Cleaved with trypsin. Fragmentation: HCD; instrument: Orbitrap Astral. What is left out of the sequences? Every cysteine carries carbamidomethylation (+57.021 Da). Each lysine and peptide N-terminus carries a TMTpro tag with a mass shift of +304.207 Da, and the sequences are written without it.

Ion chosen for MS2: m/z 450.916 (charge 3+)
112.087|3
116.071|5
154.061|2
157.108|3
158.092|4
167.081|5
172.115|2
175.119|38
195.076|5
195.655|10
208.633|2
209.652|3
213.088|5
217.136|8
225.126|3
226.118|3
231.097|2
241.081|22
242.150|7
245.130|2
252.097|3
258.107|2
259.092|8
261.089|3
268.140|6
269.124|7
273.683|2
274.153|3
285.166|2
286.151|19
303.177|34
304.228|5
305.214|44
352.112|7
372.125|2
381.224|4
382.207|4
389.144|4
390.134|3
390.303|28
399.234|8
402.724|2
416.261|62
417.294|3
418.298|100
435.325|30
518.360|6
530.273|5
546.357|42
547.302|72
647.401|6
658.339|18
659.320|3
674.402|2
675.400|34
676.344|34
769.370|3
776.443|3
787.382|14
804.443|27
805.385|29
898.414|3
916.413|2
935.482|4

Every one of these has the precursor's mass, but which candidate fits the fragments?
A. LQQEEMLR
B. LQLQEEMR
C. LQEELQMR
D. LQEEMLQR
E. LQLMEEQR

Selected: D, LQEEMLQR. Matched b and y ions: 4 for A, 4 for B, 9 for C, 13 for D and 5 for E.

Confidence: almost certain
Ions assigned: imm(R-NH3) 112.087, y1-H2O 157.108, y1-NH3 158.092, y1 175.119, y3(2+) 208.633, ML-CO internal 217.136, y5(3+) 226.118, EE-CO internal 231.097, EE-H2O internal 241.081, LQ internal 242.150, ML internal 245.130, QE internal 258.107, EE internal 259.092, EM internal 261.089, y4(2+) 274.153, y2-H2O 285.166, y2-NH3 286.151, y2 303.177, tag ion 305.214, EEM-H2O internal 372.125, EEM internal 390.134, a1 390.303, y3-NH3 399.234, y3 416.261, b1 418.298, a2 518.360, y4-NH3 530.273, b2 546.357, y4 547.302, a3 647.401, y5-H2O 658.339, y5-NH3 659.320, b3 675.400, y5 676.344, a4 776.443, y6-H2O 787.382, b4 804.443, y6 805.385, y7-NH3 916.413, b5 935.482